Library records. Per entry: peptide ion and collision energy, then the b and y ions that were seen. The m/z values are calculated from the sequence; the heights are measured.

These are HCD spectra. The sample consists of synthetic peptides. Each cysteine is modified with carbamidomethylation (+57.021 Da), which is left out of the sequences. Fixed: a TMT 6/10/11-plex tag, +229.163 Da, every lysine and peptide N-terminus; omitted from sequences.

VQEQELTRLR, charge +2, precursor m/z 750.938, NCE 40
175.119 -- 86 y1
288.203 -- 32 y2
329.239 -- 100 b1
444.304 -- 7 y3
457.297 -- 59 b2
545.352 -- 5 y4
586.340 -- 60 b3
586.823 -- 5 y9 2+
607.341 -- 20 b8 2+
658.436 -- 11 y5
663.883 -- 9 b9 2+
714.398 -- 39 b4
787.478 -- 6 y6
843.441 -- 60 b5
915.537 -- 8 y7
956.525 -- 20 b6
1057.573 -- 11 b7
1172.638 -- 10 y9
1213.674 -- 5 b8

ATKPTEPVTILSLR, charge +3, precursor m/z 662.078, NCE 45
175.119 -- 82 y1
288.203 -- 10 y2
301.207 -- 40 b1
375.235 -- 10 y3
380.260 -- 31 b3 2+
402.255 -- 29 b2
428.786 -- 3 b4 2+
479.310 -- 17 b5 2+
488.319 -- 16 y4
543.832 -- 100 b6 2+
592.358 -- 36 b7 2+
601.403 -- 20 y5
641.892 -- 36 b8 2+
692.416 -- 26 b9 2+
702.451 -- 26 y6
748.958 -- 2 b10 2+
759.513 -- 12 b3
791.990 -- 4 y12 2+
801.519 -- 11 y7
805.500 -- 1 b11 2+
842.514 -- 2 y13 2+
898.572 -- 79 y8
905.558 -- 3 b13 2+
957.613 -- 2 b5
1027.615 -- 11 y9
1086.656 -- 8 b6
1128.662 -- 9 y10
1183.709 -- 3 b7
1225.715 -- 61 y11
1282.777 -- 2 b8

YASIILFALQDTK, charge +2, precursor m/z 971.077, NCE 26
376.276 -- 24 y1
393.234 -- 29 b1
464.271 -- 29 b2
477.323 -- 100 y2
551.303 -- 28 b3
592.350 -- 27 y3
664.387 -- 62 b4
720.409 -- 36 y4
777.471 -- 73 b5
833.493 -- 35 y5
890.555 -- 68 b6
904.530 -- 52 y6
1037.623 -- 40 b7
1051.599 -- 58 y7
1108.660 -- 36 b8
1164.683 -- 47 y8
1221.745 -- 20 b9
1277.767 -- 36 y9
1349.803 -- 9 b10
1390.851 -- 8 y10
1464.830 -- 30 b11
1477.883 -- 14 y11
1548.920 -- 12 y12

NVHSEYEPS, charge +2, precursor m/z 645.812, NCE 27
106.050 -- 4 y1
203.103 -- 94 y2
332.145 -- 4 y3
334.190 -- 5 b4 2+
398.711 -- 22 b5 2+
443.282 -- 6 b2
480.243 -- 29 b6 2+
544.764 -- 96 b7 2+
580.340 -- 15 b3
593.291 -- 12 b8 2+
667.372 -- 7 b4
796.415 -- 18 b5
959.478 -- 16 b6
1088.521 -- 100 b7

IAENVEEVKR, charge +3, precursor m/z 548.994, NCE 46
175.119 -- 82 y1
316.226 -- 19 y3 2+
343.254 -- 57 b1
380.748 -- 20 y4 2+
414.291 -- 47 b2
445.269 -- 6 y5 2+
532.377 -- 6 y2
543.334 -- 74 b3
551.825 -- 11 y7 2+
616.346 -- 5 y8 2+
631.445 -- 9 y3
651.864 -- 28 y9 2+
657.377 -- 100 b4
735.932 -- 8 b9 2+
756.445 -- 24 b5
760.488 -- 11 y4
885.488 -- 21 b6
889.530 -- 15 y5
1014.531 -- 18 b7
1102.642 -- 11 y7
1113.599 -- 8 b8
1231.684 -- 8 y8
1302.721 -- 16 y9

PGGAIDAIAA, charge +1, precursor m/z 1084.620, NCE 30
384.244 -- 7 b2
441.266 -- 9 b3
512.303 -- 32 b4
625.387 -- 24 b5
740.414 -- 100 b6
811.451 -- 72 b7
924.535 -- 65 b8
995.572 -- 30 b9

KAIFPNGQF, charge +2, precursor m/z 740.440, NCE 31
166.086 -- 5 y1
294.145 -- 4 y2
351.166 -- 1 y3
459.812 -- 75 b4 2+
465.209 -- 2 y4
508.339 -- 7 b5 2+
562.262 -- 41 y5
565.360 -- 41 b6 2+
587.428 -- 18 b1
593.871 -- 38 b7 2+
657.900 -- 83 b8 2+
709.330 -- 15 y6
771.549 -- 60 b3
918.618 -- 100 b4
1129.713 -- 17 b6
1186.735 -- 14 b7
1314.793 -- 2 b8

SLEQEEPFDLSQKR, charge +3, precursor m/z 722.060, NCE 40
175.119 -- 37 y1
266.692 -- 3 y2 2+
317.202 -- 41 b1
330.721 -- 3 y3 2+
374.237 -- 6 y4 2+
430.286 -- 39 b2
430.779 -- 100 y5 2+
488.293 -- 6 y6 2+
532.377 -- 4 y2
559.329 -- 69 b3
561.827 -- 1 y7 2+
610.353 -- 51 y8 2+
660.435 -- 4 y3
674.875 -- 8 y9 2+
687.387 -- 51 b4
739.396 -- 3 y10 2+
747.467 -- 11 y4
803.425 -- 5 y11 2+
816.430 -- 58 b5
860.552 -- 30 y5
867.947 -- 5 y12 2+
924.489 -- 5 y13 2+
945.473 -- 56 b6
975.578 -- 11 y6
995.530 -- 10 b13 2+
1042.525 -- 2 b7
1122.647 -- 7 y7
1189.594 -- 2 b8
1219.700 -- 37 y8
1304.621 -- 15 b9
1348.742 -- 5 y9
1417.705 -- 1 b10
1477.785 -- 4 y10
1605.843 -- 1 y11